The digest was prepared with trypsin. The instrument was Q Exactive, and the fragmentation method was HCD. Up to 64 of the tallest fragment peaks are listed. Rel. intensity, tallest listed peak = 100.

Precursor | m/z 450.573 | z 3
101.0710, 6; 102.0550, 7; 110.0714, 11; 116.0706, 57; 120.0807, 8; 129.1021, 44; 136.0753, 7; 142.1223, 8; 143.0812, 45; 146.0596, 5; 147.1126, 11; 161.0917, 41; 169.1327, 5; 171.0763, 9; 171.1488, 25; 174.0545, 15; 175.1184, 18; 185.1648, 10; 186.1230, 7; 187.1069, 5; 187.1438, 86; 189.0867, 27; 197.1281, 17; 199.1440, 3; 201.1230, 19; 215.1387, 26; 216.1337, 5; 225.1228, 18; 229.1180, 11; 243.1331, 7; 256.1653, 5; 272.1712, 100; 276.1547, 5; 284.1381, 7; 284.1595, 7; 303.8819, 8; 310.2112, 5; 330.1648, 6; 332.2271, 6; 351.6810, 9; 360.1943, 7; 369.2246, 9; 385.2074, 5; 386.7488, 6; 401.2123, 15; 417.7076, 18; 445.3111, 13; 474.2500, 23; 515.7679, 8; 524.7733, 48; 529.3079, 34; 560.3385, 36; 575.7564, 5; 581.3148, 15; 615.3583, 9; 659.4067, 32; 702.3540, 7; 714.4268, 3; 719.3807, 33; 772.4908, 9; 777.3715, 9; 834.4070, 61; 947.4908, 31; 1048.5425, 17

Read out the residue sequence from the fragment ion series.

For the precursor at m/z 450.573 in charge state 3+, the neutral mass is 1348.697 Da.

y ions in order from the C-terminus, measured from water plus a proton (19.018):
y1 175.1184: +156.1006 = R
y2 272.1712: +97.0528 = P
y3 401.2123: +129.0411 = E
y4 529.3079: +128.0956 = K
y5 719.3807: +190.0728 = W(+3.99)
y6 834.4070: +115.0263 = D
y7 947.4908: +113.0838 = L/I
y8 1048.5425: +101.0517 = T
Taking the last y ion from MH+ leaves 301.16 = residues not identified by this step

These singly charged ions give only part of the sequence: [gap 301.16]TLDW(kyn)KEPR. L = Leu or Ile.

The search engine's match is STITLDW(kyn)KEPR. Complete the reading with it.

STI weighs 301.164, for the gap of 301.16.
Total: 1348.699 Da calculated, 1348.697 Da from the precursor.

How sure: 90%
Marked peaks:
ion	m/z
imm. E	102.0550
a2	161.0917
b2-H2O	171.0763
y1	175.1184
int. TI-CO	187.1438
b2	189.0867
int. TI-H2O	197.1281
int. LD-CO	201.1230
int. TI	215.1387
int. LD	229.1180
y2	272.1712
b3-H2O	284.1595
int. TLD	330.1648
y5-NH3++	351.6810
y5++	360.1943
b4-H2O	385.2074
y3	401.2123
y6++	417.7076
y7++	474.2500
y8-H2O++	515.7679
y8++	524.7733
y4	529.3079
y9++	581.3148
y5-NH3	702.3540
y5	719.3807
y6	834.4070
y7	947.4908
y8	1048.5425